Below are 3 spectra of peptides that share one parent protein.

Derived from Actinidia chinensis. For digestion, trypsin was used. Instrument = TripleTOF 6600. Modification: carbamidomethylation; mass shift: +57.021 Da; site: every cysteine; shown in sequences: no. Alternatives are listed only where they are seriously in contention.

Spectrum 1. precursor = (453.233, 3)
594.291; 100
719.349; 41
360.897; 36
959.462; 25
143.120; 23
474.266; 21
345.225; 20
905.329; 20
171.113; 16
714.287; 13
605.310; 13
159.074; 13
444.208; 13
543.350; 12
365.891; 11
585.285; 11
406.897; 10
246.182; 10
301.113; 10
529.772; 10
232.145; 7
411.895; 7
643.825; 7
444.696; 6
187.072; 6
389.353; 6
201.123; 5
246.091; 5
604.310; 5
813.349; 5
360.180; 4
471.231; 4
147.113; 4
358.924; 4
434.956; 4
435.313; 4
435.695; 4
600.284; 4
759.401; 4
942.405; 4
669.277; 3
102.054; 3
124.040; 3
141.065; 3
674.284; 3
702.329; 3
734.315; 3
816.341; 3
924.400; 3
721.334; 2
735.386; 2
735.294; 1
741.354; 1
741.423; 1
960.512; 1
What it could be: {"AVEVPKEDEDVK": 0.99}
Fragment annotation:
y1 147.113
y2 246.182
y6 734.315
y8 959.462
y9 2+ 529.772
y10 2+ 594.291
y11 2+ 643.825
b2 171.113
y8-H2O 2+ 471.231
y10-H2O 2+ 585.285
a2 143.120
PKEDED internal 714.287
imm. E 102.054
Probable co-eluting peptide: GENMELGR [z=2] - b2 187.072, b3 301.113, y3 345.225, y4 474.266, y5 605.310, b6 674.284, y6 719.349

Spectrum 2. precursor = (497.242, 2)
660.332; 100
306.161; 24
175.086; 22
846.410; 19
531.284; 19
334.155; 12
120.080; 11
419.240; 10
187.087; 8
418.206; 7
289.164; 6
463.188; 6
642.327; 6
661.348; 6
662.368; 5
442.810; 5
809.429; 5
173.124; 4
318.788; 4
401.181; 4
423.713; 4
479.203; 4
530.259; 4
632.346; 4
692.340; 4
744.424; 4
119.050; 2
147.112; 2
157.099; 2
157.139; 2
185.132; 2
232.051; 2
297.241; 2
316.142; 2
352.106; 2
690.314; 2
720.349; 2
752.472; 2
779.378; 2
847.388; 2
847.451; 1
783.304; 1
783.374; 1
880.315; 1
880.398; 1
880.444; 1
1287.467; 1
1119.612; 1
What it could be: {"FWEIENR": 0.99}
Fragment annotation:
y2 289.164
y3 418.206
y4 531.284
y5 660.332
y6 846.410
y6 2+ 423.713
b2 334.155
y3-NH3 401.181
y5-H2O 642.327
b2-H2O 316.142
a2 306.161
imm. F 120.080

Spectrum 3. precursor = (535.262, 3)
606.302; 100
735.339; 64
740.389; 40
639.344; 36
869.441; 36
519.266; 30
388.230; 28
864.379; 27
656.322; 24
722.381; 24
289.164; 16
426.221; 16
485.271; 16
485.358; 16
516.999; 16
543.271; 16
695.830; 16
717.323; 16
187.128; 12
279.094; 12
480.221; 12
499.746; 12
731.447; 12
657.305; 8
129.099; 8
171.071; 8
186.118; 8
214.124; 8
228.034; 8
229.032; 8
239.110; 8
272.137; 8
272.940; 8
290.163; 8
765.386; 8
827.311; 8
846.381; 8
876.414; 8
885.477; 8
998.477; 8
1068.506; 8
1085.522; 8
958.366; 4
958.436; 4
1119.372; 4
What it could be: {"NVKPEATEESMVNR": 0.99}
Fragment annotation:
y2 289.164
y3 388.230
y4 519.266
y5 606.302
y6 735.339
y7 864.379
y12 2+ 695.830
b6 639.344
b7 740.389
b8 869.441
b9 998.477
b9 2+ 499.746
b10 1085.522
y2-NH3 272.137
y6-H2O 717.323
y7-H2O 846.381
b7-H2O 722.381
b8-H2O 2+ 426.221

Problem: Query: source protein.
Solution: Protein NETWORKED 2D like (CEY00_Acc10519, A0A2R6R663).

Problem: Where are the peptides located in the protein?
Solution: FWEIENR (212-218), NVKPEATEESMVNR (676-689), AVEVPKEDEDVK (690-701).

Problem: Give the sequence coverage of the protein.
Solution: Coverage: 33 of 940 residues, 4%.